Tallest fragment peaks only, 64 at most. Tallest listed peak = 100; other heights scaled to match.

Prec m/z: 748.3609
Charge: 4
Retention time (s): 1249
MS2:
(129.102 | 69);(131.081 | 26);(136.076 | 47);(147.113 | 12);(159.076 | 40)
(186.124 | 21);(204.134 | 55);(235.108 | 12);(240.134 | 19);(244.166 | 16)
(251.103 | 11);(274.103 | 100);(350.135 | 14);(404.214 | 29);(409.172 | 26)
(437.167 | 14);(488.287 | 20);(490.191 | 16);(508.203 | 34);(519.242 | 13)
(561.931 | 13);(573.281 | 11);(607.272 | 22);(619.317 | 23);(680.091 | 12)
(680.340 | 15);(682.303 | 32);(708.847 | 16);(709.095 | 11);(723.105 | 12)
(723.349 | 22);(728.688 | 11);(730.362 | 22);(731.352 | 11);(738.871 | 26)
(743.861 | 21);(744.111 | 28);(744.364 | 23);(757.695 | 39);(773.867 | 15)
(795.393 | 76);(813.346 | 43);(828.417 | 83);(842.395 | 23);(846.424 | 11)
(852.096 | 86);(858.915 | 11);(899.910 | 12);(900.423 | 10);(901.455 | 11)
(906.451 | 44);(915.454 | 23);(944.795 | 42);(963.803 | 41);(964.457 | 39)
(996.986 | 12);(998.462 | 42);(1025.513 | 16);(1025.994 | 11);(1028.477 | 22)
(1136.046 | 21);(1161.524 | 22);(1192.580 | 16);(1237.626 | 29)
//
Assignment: TGDYAVISKKEDHASNLYGKMYDAEGK
Confidence: 99%
Competing matches: none close
PTMs: none
Chemical formula: C130H200N34O45S
Monoisotopic mass: 2989.4128 Da
Share of listed intensity explained: 81%
Backbone bonds with an ion: 21 of 26
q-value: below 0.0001
Protein match: ErfK/YbiS/YcfS/YnhG family protein (Amuc_0820, B2UQB8)
Protein's organism: Akkermansia muciniphila
Observed mass: 2989.414 Da
Order not shown by the fragments: K10-E11, A14-N16, G19-K20, A24-E25
Ion assignments: 147.113 -> y1 +K; 204.134 -> y2 +G; 404.214 -> y4 +AE; 519.242 -> y5 +D; 682.303 -> y6 +Y; 813.346 -> y7 +M; 998.462 -> y9 +GK; 1161.524 -> y10 +Y; 773.867 -> y14++; 842.395 -> y15++ +H; 561.931 -> y15+++; 899.910 -> y16++ +D; 1028.477 -> y18++ +KE; 728.688 -> y19+++ +K; 1136.046 -> y20++ +S; 757.695 -> y20+++; 1192.580 -> y21++ +I; 795.393 -> y21+++; 828.417 -> y22+++ +V; 852.096 -> y23+++ +A; 906.451 -> y24+++ +Y; 680.091 -> y24++++; 944.795 -> y25+++ +D; 708.847 -> y25++++; 963.803 -> y26+++ +G; 159.076 -> b2 +TG; 274.103 -> b3 +D; 437.167 -> b4 +Y; 508.203 -> b5 +A; 607.272 -> b6 +V; 858.915 -> b16++; 915.454 -> b17++ +L; 996.986 -> b18++ +Y; 129.102 -> y1-H2O; 186.124 -> y2-H2O; 490.191 -> b5-H2O; 131.081 -> a2; 409.172 -> a4; 743.861 -> prec-H2O++++; 744.111 -> prec-NH3++++; 235.108 -> int(YA); 350.135 -> int(DYA); 136.076 -> imm. Y; 680.340 -> y24++++ iso1; 709.095 -> y25++++ iso1; 744.364 -> prec-NH3++++ iso1

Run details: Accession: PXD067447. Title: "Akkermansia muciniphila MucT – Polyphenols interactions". The material is from Akkermansia muciniphila ATCC BAA-835. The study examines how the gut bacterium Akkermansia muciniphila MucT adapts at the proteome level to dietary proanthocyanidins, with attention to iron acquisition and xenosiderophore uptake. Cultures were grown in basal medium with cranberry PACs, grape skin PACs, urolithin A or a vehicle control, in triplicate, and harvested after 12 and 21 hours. Recorded for this sample: strain: MucT (ATCC BAA-835); material: cells; medium: basal medium; treatment: vehicle control; time: 12 h. The digestion used trypsin. Spectra were acquired by HCD fragmentation; the instrument was Orbitrap Exploris 480.